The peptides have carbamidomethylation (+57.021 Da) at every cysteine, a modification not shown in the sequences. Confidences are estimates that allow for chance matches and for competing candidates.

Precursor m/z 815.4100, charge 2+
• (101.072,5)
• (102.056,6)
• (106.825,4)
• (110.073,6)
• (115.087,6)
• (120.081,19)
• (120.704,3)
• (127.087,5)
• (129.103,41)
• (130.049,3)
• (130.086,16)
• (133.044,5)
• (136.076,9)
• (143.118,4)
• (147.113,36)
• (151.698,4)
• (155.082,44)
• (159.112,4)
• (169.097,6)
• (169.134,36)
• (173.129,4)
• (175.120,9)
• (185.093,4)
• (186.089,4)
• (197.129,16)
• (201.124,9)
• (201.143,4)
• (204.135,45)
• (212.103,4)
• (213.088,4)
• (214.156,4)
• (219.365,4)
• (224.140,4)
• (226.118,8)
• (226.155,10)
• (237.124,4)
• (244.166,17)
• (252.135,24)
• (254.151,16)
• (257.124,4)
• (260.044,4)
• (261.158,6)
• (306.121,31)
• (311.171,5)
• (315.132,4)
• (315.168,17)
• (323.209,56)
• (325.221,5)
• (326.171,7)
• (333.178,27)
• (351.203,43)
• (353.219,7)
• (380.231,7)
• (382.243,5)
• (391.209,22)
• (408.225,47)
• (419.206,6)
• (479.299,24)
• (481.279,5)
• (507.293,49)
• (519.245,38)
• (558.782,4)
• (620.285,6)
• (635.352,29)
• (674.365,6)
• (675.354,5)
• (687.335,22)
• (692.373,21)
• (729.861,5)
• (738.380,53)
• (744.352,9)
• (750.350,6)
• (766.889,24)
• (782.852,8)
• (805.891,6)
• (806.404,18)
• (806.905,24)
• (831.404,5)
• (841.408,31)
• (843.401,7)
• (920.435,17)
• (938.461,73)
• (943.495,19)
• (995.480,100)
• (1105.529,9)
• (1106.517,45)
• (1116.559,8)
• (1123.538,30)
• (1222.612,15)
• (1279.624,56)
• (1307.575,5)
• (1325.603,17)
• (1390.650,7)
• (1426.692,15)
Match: PGPVGVQGPPGPAGEEGK
Reliability: 0.99
Elemental formula: C71H112N20O24 | Theoretical neutral mass: 1628.8158 Da | Bond coverage: 15 of 17
Peaks accounted for: [(101.072, "imm Q"), (102.056, "imm E"), (127.087, "a2+"), (129.103, "y1-H2O+"), (130.086, "y1-NH3+"), (147.113, "y1+"), (155.082, "b2+"), (169.097, "int PA"), (169.134, "int PV-CO"), (186.089, "int QG"), (197.129, "int PV"), (204.135, "y2+"), (224.140, "a3+"), (226.118, "int GPA"), (252.135, "b3+"), (254.151, "int GPV"), (311.171, "int GPVG"), (315.168, "y3-H2O+"), (323.209, "a4+"), (333.178, "y3+"), (351.203, "b4+"), (353.219, "int PVGV"), (380.231, "a5+"), (408.225, "b5+"), (479.299, "a6+"), (481.279, "int PVGVQ"), (507.293, "b6+"), (519.245, "y5+"), (635.352, "b7+"), (674.365, "b8-H2O+"), (675.354, "b8-NH3+"), (687.335, "y7+"), (692.373, "b8+"), (729.861, "y16-NH3++"), (738.380, "y16++"), (744.352, "y8+"), (766.889, "y17++"), (806.404, "p-H2O++"), (806.905, "p-NH3++"), (841.408, "y9+"), (938.461, "y10+"), (943.495, "b11+"), (995.480, "y11+"), (1105.529, "y12-H2O+"), (1106.517, "y12-NH3+"), (1123.538, "y12+"), (1222.612, "y13+"), (1279.624, "y14+"), (1426.692, "b16+")]

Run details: This one is from Homo sapiens. Conditions of this sample: material: cells; extract: HLA class I bound peptides (immunoprecipitation); fraction: SCX fraction 1. Dissociation method: HCD.